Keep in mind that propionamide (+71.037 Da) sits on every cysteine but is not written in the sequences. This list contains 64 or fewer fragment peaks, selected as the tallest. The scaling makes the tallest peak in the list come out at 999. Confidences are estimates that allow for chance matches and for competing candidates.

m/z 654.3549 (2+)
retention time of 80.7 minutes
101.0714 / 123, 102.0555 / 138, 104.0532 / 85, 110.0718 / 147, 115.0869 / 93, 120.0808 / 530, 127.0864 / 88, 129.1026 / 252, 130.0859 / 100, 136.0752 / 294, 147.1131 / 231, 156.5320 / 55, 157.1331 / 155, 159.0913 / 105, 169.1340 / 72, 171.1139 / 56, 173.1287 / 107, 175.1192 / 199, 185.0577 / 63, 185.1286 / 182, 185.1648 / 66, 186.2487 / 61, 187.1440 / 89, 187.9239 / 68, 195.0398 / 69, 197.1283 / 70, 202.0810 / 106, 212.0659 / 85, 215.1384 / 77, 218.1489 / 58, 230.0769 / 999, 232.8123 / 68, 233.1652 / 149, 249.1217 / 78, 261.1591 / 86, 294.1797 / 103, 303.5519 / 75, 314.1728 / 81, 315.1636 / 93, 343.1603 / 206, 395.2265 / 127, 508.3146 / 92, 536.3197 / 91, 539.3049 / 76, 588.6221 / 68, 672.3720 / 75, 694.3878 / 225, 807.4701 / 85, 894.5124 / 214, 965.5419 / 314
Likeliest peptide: DNIACVILTFK, 99%
PTMs: only the fixed ones
Formula: C59H98N14O17S
Calculated monoisotopic mass: 1306.6955 Da
Share of listed intensity explained: 58%
Cleavages seen: 7 of 10
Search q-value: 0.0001
Measured neutral mass: 1306.695 Da
Labelled peaks: b2 (230.0769); imm. F (120.0808); y8 (965.5419); y1-H2O (129.1026); y1 (147.1131); y7 (894.5124); b3 (343.1603); int IA (185.1286); int IA-CO (157.1331); y3 (395.2265); a2 (202.0810); y2 (294.1797); y1-NH3 (130.0859); a3 (315.1636); y4 (508.3146); int LT-CO (187.1440); b2-H2O (212.0659); int TF (249.1217); int LT (215.1384); int LT-H2O (197.1283)

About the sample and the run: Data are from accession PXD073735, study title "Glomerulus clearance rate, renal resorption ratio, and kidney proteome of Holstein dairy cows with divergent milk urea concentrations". The sample is from Bos taurus. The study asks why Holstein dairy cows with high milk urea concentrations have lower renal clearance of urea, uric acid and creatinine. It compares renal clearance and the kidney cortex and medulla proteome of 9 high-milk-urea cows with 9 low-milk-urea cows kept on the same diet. Sample conditions: strain: German Holstein; material: kidney cortex and medulla; medium: total mixed ration, 15% crude protein. Protease used: trypsin. Instrument | Q Exactive HF.